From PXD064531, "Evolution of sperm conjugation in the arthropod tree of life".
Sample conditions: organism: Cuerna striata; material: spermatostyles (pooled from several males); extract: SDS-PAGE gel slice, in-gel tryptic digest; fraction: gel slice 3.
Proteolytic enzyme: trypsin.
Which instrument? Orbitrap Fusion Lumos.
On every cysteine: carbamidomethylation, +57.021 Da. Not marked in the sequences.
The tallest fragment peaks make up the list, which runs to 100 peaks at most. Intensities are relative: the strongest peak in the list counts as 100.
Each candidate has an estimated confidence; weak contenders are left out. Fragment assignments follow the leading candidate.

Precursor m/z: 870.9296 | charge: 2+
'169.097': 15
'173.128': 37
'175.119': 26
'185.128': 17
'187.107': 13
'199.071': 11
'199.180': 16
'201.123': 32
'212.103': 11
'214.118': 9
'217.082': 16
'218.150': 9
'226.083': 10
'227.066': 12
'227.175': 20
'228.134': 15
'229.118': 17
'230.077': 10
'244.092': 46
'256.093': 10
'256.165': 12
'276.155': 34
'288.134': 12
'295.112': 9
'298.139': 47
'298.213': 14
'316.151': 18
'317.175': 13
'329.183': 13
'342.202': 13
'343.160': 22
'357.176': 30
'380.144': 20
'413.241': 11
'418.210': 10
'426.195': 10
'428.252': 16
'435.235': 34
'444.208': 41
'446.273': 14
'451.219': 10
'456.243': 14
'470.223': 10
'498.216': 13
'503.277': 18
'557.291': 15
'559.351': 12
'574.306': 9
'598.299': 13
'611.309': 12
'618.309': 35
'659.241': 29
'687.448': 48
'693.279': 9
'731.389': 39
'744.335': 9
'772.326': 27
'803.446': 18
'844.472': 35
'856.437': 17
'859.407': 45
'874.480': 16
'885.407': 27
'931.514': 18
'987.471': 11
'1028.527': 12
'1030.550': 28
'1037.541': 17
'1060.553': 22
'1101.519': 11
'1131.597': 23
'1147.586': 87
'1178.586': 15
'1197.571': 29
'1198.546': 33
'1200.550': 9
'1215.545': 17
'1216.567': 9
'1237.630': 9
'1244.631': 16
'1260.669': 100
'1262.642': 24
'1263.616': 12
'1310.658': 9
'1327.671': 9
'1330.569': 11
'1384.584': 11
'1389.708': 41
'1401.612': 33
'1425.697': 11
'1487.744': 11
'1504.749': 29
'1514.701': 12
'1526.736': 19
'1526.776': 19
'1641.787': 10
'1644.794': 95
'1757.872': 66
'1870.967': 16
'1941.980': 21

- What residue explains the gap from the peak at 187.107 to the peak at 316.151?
  That is a gap of 129.044, so it matches glutamate (E) (residue mass 129.043).

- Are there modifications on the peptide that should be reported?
  Nope.

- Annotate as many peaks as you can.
  y2 +KE = 276.16, y4 +NI = 503.28, y5 +D = 618.31, y6 +L = 731.39, y7 +I = 844.47, y8 +W = 1030.55, y9 +T = 1131.60, y10 +M = 1262.64, y11 +Y = 1425.70, y13 +SE = 1641.79, b2 +VS = 187.11, b3 +E = 316.15, y9-H2O²⁺ = 557.29, y10-H2O = 1244.63, b2-H2O = 169.10, b3-H2O = 298.14, b6-H2O = 693.28

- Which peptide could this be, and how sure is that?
  VSEYMTWILDNIKE
Assignment confidence: confident

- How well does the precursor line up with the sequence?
  We calculate m/z 870.9293, so the error is +0.4 ppm.

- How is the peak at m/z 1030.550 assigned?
  At m/z 1030.550: y8, corresponding to the last 8 residues (WILDNIKE), charge 1+.